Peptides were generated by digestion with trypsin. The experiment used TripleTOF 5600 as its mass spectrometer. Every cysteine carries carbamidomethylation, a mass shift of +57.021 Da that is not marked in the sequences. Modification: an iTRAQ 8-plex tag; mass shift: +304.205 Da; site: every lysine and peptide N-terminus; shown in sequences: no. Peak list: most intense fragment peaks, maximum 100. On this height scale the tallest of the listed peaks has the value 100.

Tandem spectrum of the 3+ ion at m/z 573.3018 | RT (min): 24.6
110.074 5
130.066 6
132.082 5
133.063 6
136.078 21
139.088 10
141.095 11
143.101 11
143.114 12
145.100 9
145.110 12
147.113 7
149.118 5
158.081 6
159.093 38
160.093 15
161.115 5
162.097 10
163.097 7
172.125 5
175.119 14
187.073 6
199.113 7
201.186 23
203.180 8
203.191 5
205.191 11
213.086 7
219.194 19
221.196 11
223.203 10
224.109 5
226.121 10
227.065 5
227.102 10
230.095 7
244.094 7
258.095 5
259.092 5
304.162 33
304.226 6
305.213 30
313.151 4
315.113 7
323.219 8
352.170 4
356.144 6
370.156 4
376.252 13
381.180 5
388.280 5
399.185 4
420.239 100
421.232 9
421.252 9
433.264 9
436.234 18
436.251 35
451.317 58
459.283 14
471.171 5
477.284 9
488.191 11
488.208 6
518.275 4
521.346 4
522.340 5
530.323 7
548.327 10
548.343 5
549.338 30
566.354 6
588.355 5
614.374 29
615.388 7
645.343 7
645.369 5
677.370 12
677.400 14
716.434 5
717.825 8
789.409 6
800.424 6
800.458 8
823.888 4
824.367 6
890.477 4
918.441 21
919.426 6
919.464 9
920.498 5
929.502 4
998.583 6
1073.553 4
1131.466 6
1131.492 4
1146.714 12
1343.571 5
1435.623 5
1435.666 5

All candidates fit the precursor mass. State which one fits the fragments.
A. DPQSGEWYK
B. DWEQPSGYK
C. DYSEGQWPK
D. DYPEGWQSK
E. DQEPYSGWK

Candidate A. b and y ions matched: 9 for A, 3 for B, 2 for C, 2 for D and 2 for E.

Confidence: very strong
Marked peaks: 451.317 -> y1, 614.374 -> y2, 800.458 -> y3, 929.502 -> y4, 1073.553 -> y6, 420.239 -> b1, 645.343 -> b3, 789.409 -> b5, 918.441 -> b6, 313.151 -> internal-PQS, 136.078 -> imm(Y), 159.093 -> imm(W), 305.213 -> whole tag